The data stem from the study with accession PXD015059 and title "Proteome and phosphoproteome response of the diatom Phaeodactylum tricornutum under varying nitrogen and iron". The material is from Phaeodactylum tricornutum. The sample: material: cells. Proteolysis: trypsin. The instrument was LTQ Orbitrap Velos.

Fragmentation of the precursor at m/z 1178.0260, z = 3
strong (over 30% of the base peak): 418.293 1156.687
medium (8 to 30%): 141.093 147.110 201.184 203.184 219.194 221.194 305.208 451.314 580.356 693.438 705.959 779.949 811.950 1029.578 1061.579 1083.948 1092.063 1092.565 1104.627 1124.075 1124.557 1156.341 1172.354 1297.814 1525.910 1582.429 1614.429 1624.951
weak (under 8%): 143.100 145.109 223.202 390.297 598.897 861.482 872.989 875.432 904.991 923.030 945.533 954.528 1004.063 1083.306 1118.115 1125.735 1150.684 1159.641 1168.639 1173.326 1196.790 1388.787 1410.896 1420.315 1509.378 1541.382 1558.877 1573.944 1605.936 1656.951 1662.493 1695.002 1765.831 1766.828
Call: (+304.21)-ITGM(+15.99)AFRVPTIDVSVVDLTAK(+304.21)LEK(+304.21)
Conf.: 99%
Modifications: an iTRAQ 8-plex tag on the N-terminus, oxidation on M4, an iTRAQ 8-plex tag on K21 and an iTRAQ 8-plex tag on K24
Precursor mass error: +1.3 ppm
From protein: Glyceraldehyde-3-phosphate dehydrogenase (GapC1, Q9M7R4)
Organism: Phaeodactylum tricornutum
Observed mass: 3531.056 Da
Fragment matches:
390.297,a1
418.293,b1
451.314,y1
580.356,y2
598.897,y5^2+
693.438,y3
705.959,y7^2+
811.950,b12^2+
861.482,b13^2+
904.991,b14^2+
945.533,b15-H2O^2+
954.528,b15^2+
1004.063,b16^2+
1061.579,b17^2+
1118.115,b18^2+
1125.735,y4
1156.687,precursor-CH4SO^3+
1159.641,b19-H2O^2+
1168.639,b19^2+
1172.354,precursor-NH3^3+
1196.790,y5
1297.814,y6
1410.896,y7
1420.315,b21^2+
1541.382,b23^2+
1558.877,b12-CH4SO